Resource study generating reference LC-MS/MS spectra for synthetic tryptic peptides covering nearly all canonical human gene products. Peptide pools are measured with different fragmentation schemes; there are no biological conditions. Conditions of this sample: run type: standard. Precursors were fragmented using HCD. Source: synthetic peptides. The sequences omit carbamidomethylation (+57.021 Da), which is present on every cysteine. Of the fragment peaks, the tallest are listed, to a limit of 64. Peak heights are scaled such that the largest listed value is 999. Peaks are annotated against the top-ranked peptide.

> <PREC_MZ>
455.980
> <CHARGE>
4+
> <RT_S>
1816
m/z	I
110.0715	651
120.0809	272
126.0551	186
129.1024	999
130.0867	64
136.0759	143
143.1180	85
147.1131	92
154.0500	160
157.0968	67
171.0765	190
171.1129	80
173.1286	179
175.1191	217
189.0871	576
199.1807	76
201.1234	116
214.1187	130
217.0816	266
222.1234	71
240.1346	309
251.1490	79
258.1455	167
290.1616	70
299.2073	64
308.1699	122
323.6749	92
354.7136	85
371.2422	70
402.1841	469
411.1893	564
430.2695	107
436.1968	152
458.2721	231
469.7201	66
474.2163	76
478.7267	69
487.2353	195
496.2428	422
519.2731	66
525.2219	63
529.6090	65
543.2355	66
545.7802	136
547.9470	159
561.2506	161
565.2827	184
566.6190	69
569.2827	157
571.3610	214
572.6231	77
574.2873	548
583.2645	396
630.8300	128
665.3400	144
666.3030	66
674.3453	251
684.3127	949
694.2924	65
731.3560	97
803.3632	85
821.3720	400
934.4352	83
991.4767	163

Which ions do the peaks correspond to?
175.1191 (y1), 436.1968 (y3), 583.2645 (y4), 684.3127 (y5), 821.3720 (y6), 411.1893 (y6^2), 991.4767 (y8), 496.2428 (y8^2), 545.7802 (y9^2), 574.2873 (y10^2), 630.8300 (y11^2), 217.0816 (b2), 474.2163 (b4), 561.2506 (b5), 731.3560 (b7), 666.3030 (y5-18), 803.3632 (y6-18), 402.1841 (y6-18^2), 487.2353 (y8-18^2), 565.2827 (y10-18^2), 665.3400 (y12-18^2), 543.2355 (b5-18), 189.0871 (a2), 129.1024 (internal GV-28), 143.1180 (internal LG-28), 157.0968 (internal GV), 171.1129 (internal LG), 173.1286 (internal SL-28), 201.1234 (internal SL), 214.1187 (internal GVG), 240.1346 (internal EK-18), 251.1490 (internal LH), 258.1455 (internal EK), 308.1699 (internal GLH), 110.0715 (imm. H), 120.0809 (imm. F)

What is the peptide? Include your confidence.
SEEKSLGVGLHTFCTR [0.99]

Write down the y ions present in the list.
y1, y3, y4, y5, y6, y8, y9, y10 and y11.